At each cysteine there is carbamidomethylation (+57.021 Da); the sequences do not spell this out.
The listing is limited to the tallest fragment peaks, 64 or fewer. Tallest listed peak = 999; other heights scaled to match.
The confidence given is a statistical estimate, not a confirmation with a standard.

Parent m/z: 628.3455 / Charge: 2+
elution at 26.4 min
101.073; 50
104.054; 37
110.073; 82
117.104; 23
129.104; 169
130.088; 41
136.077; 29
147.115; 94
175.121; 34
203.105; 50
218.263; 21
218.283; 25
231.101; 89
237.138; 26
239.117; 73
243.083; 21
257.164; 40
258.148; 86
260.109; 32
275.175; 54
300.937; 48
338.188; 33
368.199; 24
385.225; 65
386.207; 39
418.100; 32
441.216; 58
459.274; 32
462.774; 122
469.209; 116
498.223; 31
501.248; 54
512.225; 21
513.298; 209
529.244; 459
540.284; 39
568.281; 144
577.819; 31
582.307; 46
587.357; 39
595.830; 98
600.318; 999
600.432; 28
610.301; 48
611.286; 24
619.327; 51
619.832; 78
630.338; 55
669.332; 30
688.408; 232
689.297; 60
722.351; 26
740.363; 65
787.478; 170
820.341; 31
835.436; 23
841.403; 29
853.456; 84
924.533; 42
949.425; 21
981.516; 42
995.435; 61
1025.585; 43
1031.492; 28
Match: TETHVTALQQK - almost certain, 99%
Calculated mass: 1254.6568 Da | Precursor error: +15.6 ppm | Bond coverage: 10 of 10 | Protein: DNA repair protein RecN (recN, A0AAW9JNX6) | Stretches of unproven order: none
Fragment matches:
immonium Q 101.073
immonium H 110.073
y1-H2O 129.104
y1-NH3 130.088
y1 147.115
a2 203.105
b2 231.101
HV internal 237.138
TH internal 239.117
y2-H2O 257.164
y2-NH3 258.148
y2 275.175
THV internal 338.188
y3-H2O 385.225
y3-NH3 386.207
a4 441.216
y8 2+ 462.774
b4 469.209
y9 2+ 513.298
a5 540.284
b5 568.281
y10 2+ 577.819
y5 587.357
precursor-NH3 2+ 619.832
b6 669.332
y6 688.408
b7-H2O 722.351
b7 740.363
y7 787.478
b8-H2O 835.436
b8 853.456
y8 924.533
b9 981.516
y9 1025.585

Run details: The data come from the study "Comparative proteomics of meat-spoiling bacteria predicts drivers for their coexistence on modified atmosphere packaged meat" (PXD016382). Sample details: material: bacterial cells; medium: meat simulation medium; time: exponential growth phase. Digestion: trypsin. The instrument was Q Exactive HF-X, and the fragmentation method was HCD.